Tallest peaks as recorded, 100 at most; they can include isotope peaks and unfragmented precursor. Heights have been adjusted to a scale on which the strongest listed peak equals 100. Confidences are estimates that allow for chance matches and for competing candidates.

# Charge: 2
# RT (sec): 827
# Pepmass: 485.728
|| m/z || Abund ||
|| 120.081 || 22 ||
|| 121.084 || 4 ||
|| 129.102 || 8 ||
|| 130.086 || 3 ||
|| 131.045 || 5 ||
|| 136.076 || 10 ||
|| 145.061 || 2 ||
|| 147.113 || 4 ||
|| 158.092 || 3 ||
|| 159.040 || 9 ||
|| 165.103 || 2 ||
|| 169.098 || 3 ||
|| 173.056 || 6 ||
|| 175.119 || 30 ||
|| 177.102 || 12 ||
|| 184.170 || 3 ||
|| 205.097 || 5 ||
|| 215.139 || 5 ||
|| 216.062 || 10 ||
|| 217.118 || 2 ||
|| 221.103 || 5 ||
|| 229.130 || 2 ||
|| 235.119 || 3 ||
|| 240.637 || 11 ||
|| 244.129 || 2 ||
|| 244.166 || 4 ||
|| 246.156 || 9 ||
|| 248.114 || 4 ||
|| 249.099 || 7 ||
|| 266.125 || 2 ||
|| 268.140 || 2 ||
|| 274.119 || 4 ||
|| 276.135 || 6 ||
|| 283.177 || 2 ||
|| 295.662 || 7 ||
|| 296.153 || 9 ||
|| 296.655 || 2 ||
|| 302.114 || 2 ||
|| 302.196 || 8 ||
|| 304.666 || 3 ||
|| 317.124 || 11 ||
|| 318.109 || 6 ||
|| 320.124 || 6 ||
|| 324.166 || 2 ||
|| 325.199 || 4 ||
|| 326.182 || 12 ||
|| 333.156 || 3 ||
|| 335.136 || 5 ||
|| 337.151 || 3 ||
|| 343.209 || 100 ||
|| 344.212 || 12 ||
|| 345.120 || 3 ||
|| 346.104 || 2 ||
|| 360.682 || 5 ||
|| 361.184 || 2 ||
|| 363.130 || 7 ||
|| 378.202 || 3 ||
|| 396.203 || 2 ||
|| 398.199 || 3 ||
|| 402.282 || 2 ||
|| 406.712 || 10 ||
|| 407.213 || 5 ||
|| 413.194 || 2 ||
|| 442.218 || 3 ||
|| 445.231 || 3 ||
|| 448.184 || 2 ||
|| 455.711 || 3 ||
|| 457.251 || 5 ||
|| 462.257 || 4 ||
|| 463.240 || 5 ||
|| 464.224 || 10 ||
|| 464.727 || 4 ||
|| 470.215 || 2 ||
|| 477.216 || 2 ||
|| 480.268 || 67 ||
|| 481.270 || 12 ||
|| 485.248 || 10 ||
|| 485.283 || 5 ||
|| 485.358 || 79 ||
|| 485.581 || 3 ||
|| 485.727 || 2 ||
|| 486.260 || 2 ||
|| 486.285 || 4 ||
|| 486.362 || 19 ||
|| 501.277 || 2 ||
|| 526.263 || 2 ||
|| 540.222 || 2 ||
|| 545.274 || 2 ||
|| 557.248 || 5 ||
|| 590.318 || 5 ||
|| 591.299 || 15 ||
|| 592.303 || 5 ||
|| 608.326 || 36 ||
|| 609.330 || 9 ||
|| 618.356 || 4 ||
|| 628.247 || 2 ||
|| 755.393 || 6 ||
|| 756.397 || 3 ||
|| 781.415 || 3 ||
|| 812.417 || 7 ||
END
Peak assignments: y1 at 175.119; y2 at 246.156; y3 at 343.209; y4 at 480.268; y4++ at 240.637; y5 at 608.326; y5++ at 304.666; y6 at 755.393; y6++ at 378.202; y7 at 812.417; y7++ at 406.712; b1 at 159.040; b2 at 216.062; b3 at 363.130; b5 at 628.247; y1-NH3 at 158.092; y2-NH3 at 229.130; y3-H2O at 325.199; y3-NH3 at 326.182; y4-H2O at 462.257; y4-NH3 at 463.240; y5-NH3 at 591.299; y5-NH3++ at 296.153; y7-NH3++ at 398.199; b3-H2O at 345.120; a1 at 131.045; a3 at 335.136; precursor-NH3++ at 477.216; precursor++ at 485.727; internal PA at 169.098; internal GF-CO at 177.102; internal GF at 205.097; internal HP at 235.119; internal QH at 266.125; internal FQ at 276.135; internal GFQ at 333.156; internal FQH at 413.194; internal GFQH at 470.215; imm F at 120.081; imm F M+1 at 121.084; y5-NH3++ M+1 at 296.655; y3 M+1 at 344.212; y7++ M+1 at 407.213; y4 M+1 at 481.270; y5-NH3 M+1 at 592.303; y5 M+1 at 609.330; y6 M+1 at 756.397
Best hit: (+43.01)-DGFQHPAR (0.99)
PTMs: carbamylation on the N-terminus; Elemental formula: C41H59N15O13; Calculated mass: 969.4417 Da; Bonds covered: 7 of 7; From protein: Cell division cycle and apoptosis regulator protein 1 (CCAR1, Q8IX12); Species: Homo sapiens; Observed mass: 969.441 Da

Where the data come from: The specimen is from Homo sapiens. Sample conditions: clinical group: histologically normal; time: adult; material: monocytes; extract: basic reversed-phase peptide fractionation; method: basic reversed-phase fractionation, LTQ Orbitrap Elite; fraction: 11. The protease here was trypsin. These are HCD spectra.